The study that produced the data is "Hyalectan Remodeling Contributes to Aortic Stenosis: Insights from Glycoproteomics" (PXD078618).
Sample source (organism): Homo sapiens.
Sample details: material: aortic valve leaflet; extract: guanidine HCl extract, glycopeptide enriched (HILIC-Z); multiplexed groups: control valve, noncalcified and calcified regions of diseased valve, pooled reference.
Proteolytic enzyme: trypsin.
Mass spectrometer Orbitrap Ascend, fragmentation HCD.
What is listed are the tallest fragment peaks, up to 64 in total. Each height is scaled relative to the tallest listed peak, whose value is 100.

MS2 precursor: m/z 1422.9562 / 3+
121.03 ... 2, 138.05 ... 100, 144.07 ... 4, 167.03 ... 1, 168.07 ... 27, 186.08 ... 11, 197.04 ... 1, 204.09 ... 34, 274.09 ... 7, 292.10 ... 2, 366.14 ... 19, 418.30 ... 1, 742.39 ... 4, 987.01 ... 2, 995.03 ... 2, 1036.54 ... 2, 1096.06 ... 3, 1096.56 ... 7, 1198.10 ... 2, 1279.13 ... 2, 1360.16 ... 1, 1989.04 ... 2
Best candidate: unknown